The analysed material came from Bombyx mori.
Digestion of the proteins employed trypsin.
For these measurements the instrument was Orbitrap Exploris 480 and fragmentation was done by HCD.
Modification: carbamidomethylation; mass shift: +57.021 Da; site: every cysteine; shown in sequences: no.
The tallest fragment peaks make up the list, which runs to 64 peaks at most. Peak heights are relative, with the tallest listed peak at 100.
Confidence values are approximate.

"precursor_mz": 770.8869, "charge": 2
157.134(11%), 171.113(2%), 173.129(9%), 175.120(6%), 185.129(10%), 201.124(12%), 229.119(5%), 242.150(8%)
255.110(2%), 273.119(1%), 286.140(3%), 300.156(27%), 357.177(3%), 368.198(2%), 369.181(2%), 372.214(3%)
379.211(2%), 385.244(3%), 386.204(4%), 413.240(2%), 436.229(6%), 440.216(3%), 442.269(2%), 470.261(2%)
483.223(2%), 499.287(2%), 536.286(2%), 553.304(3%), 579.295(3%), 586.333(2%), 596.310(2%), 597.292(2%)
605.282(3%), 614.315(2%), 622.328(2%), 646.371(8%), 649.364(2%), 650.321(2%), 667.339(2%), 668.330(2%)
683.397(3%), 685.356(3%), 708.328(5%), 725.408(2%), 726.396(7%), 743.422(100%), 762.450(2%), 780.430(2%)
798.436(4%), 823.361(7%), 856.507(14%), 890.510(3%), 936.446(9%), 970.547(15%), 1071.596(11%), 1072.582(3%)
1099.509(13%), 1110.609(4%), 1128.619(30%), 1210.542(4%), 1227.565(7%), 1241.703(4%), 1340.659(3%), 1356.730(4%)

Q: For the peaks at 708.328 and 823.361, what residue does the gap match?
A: With a residue mass of 115.027, aspartate (D) matches the gap of 115.033.

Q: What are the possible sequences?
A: SIIQYIDEQFER
Confidence: almost certain

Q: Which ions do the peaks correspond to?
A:
- a2+, 173.129
- y1+, 175.120
- b2+, 201.124
- b4+, 442.269
- y4+, 579.295
- y9-H2O++, 605.282
- y5+, 708.328
- y6+, 823.361
- y7+, 936.446
- y8+, 1099.509
- y9-NH3+, 1210.542
- y9+, 1227.565
- y10+, 1340.659
Apparently also in the isolation window: ALDLGTNLPPLGGFR (2+), giving b2+ 185.129, b3+ 300.156, y3+ 379.211, b4+ 413.240, y4+ 436.229, b5+ 470.261, y6+ 646.371, b7+ 685.356, y7+ 743.422, b8+ 798.436, y8+ 856.507, y9+ 970.547, y10+ 1071.596, y11+ 1128.619, y12+ 1241.703, y13+ 1356.730